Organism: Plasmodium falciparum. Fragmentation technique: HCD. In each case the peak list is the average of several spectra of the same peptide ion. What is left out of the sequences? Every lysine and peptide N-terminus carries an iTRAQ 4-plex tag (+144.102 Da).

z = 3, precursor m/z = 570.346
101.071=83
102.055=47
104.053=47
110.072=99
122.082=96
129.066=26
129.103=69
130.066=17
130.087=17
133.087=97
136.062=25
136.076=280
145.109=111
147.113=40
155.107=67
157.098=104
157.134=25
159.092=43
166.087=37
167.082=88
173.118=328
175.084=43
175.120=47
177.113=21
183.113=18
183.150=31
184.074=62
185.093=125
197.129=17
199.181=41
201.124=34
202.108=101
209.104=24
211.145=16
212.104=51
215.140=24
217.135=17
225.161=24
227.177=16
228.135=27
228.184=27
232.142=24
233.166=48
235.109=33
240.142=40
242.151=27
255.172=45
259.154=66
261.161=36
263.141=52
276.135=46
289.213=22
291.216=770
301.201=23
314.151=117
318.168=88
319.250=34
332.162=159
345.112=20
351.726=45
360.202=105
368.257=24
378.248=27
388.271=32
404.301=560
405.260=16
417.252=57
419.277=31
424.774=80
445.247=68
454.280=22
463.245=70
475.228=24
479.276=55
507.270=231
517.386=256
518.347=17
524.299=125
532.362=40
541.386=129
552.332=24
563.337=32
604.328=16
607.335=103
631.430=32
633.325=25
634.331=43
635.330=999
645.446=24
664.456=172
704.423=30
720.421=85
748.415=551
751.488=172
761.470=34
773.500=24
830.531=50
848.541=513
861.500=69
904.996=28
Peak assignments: [(291.22, "y1 +K"), (404.30, "y2 +L"), (517.39, "y3 +L"), (664.46, "y4 +F"), (751.49, "y5 +S"), (848.54, "y6 +P"), (424.77, "y6^2"), (259.15, "b1 +N"), (360.20, "b2 +T"), (507.27, "b3 +F"), (635.33, "b4 +Q"), (748.42, "b5 +L"), (861.50, "b6 +I"), (830.53, "y6-H2O"), (479.28, "a3"), (607.34, "a4"), (720.42, "a5"), (157.10, "PS-CO internal"), (167.08, "PS-H2O internal"), (183.15, "IP-CO internal"), (185.09, "PS internal"), (199.18, "LI-CO internal"), (211.15, "IP internal"), (227.18, "LI internal"), (233.17, "FL-CO internal"), (235.11, "SF internal"), (242.15, "QL internal"), (261.16, "FL internal"), (276.14, "FQ internal"), (314.15, "PSF-H2O internal"), (332.16, "PSF internal"), (445.25, "IPSF internal"), (101.07, "immonium Q"), (145.11, "cleaved tag")]
First choice: NTFQLIPSFLLK - confident
Elemental formula: C77[13C]6H133N17[15N]2O19 | Calculated mass: 1708.0167 Da